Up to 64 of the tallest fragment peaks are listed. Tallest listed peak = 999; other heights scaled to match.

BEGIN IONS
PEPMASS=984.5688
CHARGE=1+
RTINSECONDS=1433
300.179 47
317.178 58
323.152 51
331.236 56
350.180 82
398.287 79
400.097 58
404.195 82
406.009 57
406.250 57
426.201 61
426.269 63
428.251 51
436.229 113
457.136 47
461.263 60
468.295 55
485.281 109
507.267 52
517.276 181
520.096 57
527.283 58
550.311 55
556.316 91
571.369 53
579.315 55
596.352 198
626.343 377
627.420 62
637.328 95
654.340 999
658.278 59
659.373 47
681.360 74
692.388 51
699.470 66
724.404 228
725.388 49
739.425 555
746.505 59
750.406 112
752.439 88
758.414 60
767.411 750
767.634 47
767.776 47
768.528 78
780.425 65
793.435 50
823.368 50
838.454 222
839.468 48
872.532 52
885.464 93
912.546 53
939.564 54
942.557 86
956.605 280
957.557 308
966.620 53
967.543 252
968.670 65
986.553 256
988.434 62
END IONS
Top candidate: LFAGQHIAK
Certainty: very high
Other possibilities: none
Modifications: none
Elemental formula: C46H73N13O11
Intensity explained: 55%
Bond coverage: 6 of 8
Protein: Filamin-A (FLNA, P21333)
Location: 359-367
Taxon: Homo sapiens
Neutral mass: 983.562 Da
Order taken from the database: L1-F2, A3-G4
Fragment assignments: {"331.236": "y3+", "404.195": "int. FAGQ", "436.229": "int. GQHI", "468.295": "y4+", "517.276": "b5+", "579.315": "y5-NH3+", "596.352": "y5+", "626.343": "a6+", "637.328": "b6-NH3+", "654.340": "b6+", "724.404": "y7+", "739.425": "a7+", "750.406": "b7-NH3+", "767.411": "b7+", "838.454": "b8+", "839.468": "b8+ isotope", "967.543": "p-NH3+"}

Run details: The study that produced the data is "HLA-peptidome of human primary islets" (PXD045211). The analysed material came from Homo sapiens. Islets lysed by bead beating in IGEPAL buffer; HLA-I complexes immunoprecipitated with W6/32 beads, peptides acid-eluted, 5 kDa filtered, C18 cleaned; nanoElute Aurora C18 60 min gradient on timsTOF SCP, DDA-PASEF. Conditions of this sample: material: pancreatic islets; clinical group: non-diabetic donor; treatment: none (untreated); extract: HLA class I-bound peptides (W6/32 immunoprecipitation). Protease digestion: not performed. The instrument in this experiment was timsTOF SCP.